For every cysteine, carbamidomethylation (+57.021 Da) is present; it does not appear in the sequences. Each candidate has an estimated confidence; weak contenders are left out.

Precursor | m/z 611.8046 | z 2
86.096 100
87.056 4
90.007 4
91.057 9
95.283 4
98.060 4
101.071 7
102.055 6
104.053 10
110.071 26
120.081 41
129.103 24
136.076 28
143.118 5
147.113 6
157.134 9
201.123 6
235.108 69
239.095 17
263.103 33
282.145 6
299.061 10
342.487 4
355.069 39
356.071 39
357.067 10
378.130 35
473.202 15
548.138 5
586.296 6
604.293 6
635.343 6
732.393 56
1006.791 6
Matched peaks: 86.096 [L/I immonium]; 235.108 [a2]; 732.393 [y6]; 120.081 [F immonium]; 378.130 [b3]; 263.103 [b2]; 136.076 [Y immonium]; 129.103 [y1-H2O]; 473.202 [b4-H2O]; 635.343 [y5]; 147.113 [y1]
Sequence: DFDLPPYDLK
Posterior probability: 98%
Mods: none
Theoretical neutral mass: 1221.5918 Da
Matched intensity: 63%
Bond coverage: 5 of 9
Protein's organism: Helicobacter pylori
Observed mass: 1221.595 Da

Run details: Sample details: organism: Helicobacter pylori. Protease for the digest: trypsin.